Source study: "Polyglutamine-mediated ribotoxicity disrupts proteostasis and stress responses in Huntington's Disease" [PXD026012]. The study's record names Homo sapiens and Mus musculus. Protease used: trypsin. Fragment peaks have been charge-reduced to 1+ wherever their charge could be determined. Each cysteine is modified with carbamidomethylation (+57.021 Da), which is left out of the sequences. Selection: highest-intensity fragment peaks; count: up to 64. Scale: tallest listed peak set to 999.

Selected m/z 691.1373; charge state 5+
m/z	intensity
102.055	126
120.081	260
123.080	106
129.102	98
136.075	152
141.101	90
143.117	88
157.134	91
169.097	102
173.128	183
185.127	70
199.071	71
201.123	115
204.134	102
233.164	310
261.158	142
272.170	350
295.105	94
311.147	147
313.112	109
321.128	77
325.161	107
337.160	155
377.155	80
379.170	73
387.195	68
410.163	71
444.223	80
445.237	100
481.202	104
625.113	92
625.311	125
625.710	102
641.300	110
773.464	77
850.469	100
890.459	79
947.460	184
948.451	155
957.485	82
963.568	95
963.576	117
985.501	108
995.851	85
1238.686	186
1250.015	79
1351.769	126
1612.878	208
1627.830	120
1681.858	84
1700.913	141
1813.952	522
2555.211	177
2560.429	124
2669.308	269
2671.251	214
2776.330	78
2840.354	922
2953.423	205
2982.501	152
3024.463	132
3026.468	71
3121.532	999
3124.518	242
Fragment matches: 204.134: y2 +GK | 773.464: y7 | 2555.211: y21 | 2840.354: y24 +GID | 947.460: y24(3+) | 2953.423: y25 +L | 3024.463: y26 +A | 3121.532: y27 +P | 625.113: y27(5+) | 129.102: y1-18 | 199.071: b2-18 | 313.112: b3-18 | 410.163: b4-18 | 481.202: b5-18 | 102.055: a1 | 136.075: Y immonium | 625.311: y27(5+) 13C
Top hit: ESNPALGIDCLHK[+68.0262]GSNDM[+15.9949]QYQHVIETLIGK (confidence 25%)
Observed mass: 3450.650 Da